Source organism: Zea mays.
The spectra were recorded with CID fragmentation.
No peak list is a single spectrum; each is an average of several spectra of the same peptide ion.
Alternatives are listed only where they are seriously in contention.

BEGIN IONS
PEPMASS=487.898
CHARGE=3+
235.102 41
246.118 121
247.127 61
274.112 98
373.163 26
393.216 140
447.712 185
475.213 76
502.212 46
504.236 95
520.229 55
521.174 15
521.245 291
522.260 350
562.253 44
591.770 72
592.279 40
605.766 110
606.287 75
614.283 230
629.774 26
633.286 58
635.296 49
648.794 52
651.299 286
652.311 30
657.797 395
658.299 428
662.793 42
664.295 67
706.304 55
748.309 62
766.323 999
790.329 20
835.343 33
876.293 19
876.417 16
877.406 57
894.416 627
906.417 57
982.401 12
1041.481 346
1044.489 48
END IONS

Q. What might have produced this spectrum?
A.
1) FSWFKDEEFAR: 0.99

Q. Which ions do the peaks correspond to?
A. 393.216: y3, 522.260: y4, 651.299: y5, 766.323: y6, 894.416: y7, 447.712: y7^2+, 1041.481: y8, 521.245: y8^2+, 614.283: y9^2+, 657.797: y10^2+, 235.102: b2, 633.286: y5-H2O, 748.309: y6-H2O, 605.766: y9-NH3^2+, 648.794: y10-H2O^2+, 246.118: int(SW-CO), 274.112: int(SW), 373.163: int(KDE), 502.212: int(KDEE), 520.229: int(FKDE), 521.174: int(DEEF), 652.311: y5 13C, 658.299: y10^2+ 13C

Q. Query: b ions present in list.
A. b2.

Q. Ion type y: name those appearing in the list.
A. y3, y4, y5, y6, y7, y8, y9 and y10.

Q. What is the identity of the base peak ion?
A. It is y6 at m/z 766.323: the last 6 residues (DEEFAR), charge 1+.